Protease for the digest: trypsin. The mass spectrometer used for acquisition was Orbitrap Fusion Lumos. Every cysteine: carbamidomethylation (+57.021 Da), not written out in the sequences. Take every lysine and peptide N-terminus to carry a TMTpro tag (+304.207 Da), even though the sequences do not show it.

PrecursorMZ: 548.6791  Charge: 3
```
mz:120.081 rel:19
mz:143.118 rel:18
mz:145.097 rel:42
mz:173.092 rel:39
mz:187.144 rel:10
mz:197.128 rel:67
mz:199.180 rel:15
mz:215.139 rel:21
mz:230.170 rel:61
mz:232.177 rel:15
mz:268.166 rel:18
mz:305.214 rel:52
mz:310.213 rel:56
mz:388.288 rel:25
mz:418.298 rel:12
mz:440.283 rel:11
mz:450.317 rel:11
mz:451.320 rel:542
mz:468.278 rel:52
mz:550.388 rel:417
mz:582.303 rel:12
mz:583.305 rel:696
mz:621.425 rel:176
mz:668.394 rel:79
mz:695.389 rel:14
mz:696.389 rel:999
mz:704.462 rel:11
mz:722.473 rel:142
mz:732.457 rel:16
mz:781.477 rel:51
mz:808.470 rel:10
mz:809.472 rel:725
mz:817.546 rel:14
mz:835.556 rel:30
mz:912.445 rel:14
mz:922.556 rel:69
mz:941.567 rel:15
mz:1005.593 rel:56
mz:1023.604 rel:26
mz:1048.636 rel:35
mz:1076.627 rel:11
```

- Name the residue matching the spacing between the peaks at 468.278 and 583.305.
  The distance between the peaks is 115.027, which fits the residue mass of aspartate (D), 115.027.

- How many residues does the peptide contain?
  It has 9 residues.

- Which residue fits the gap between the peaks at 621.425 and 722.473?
  The difference is 101.048, which corresponds to threonine (T), residue mass 101.048.

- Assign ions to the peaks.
  b3 at 696.389, b4 at 809.472, b2 at 583.305, y1 at 451.320, y2 at 550.388, y3 at 621.425, y4 at 722.473, a3 at 668.394, b5 at 922.556, internal LT-H2O at 197.128, b6-H2O at 1005.593, b1 at 468.278, tag ion at 305.214, a4 at 781.477, internal TA-CO at 145.097, internal TA at 173.092, y5 at 835.556, b6 at 1023.604, internal LT at 215.139, y5-H2O at 817.546, y4-H2O at 704.462, b7-H2O at 1076.627, a1 at 440.283, internal LT-CO at 187.144

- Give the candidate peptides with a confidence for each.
  YDILLTAVK
Estimated probability: 99%

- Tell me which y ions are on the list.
  y1, y2, y3, y4 and y5.

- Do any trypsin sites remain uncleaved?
  It has none.

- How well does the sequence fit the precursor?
  Compared with the calculated m/z (548.6791), the error amounts to 0.0 ppm.